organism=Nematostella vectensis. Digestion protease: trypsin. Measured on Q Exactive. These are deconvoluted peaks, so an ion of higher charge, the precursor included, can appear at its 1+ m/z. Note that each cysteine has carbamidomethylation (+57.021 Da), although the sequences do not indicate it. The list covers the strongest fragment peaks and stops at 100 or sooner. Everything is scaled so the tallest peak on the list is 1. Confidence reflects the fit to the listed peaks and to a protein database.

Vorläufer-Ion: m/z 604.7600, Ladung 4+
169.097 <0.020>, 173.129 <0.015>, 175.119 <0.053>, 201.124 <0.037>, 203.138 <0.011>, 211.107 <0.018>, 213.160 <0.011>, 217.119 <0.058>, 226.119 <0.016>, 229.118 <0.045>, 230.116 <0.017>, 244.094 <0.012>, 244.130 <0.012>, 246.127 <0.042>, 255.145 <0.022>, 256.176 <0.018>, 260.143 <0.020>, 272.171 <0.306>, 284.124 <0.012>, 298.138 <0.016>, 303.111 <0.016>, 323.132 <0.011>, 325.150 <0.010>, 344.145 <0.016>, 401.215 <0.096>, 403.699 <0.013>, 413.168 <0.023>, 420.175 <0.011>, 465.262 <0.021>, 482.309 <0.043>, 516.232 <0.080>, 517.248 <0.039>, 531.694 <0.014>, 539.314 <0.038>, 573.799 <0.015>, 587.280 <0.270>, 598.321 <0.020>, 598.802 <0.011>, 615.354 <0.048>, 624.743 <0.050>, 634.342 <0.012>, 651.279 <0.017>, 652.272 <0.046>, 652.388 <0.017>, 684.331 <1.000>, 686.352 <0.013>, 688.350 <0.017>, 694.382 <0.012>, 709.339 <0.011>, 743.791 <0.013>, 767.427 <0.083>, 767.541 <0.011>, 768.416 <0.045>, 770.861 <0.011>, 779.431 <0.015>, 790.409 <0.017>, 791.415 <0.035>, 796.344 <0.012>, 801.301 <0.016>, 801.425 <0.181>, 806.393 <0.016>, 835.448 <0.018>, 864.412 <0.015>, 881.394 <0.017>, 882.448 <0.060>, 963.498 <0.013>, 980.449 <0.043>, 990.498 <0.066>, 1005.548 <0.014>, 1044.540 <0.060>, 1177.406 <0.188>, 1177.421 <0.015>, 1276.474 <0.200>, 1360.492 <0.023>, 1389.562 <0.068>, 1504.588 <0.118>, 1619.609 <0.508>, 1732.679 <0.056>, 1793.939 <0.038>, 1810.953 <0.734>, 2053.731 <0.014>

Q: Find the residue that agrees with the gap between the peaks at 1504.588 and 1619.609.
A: Observed 115.021, residue mass 115.027, matched to aspartate (D).

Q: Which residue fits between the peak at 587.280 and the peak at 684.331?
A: The two peaks differ by 97.051; this matches proline (P), residue mass 97.053.

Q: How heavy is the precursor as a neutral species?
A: 2415.011 Da, obtained as 4 × (m/z − 1.00728).

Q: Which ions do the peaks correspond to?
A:
175.12	y1
272.17	y2
401.22	y3
587.28	y5
684.33	y6
260.14	b2
420.18	b3
531.69	b8++
1177.41	b9
1276.47	b10
1389.56	b11
1504.59	b12
1619.61	b13
255.15	y2-NH3
743.79	b12-H2O++
801.30	b13-H2O++
169.10	internal PA
201.12	internal LD-CO
213.16	internal VL
229.12	internal LD
284.12	internal PAD
344.15	internal EDV
413.17	internal PADE

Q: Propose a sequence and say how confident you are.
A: MKCECSHEDVLDDLPADEPR
P(correct): 99%

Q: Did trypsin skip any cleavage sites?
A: Missed cleavages: 1; C-terminal to K2.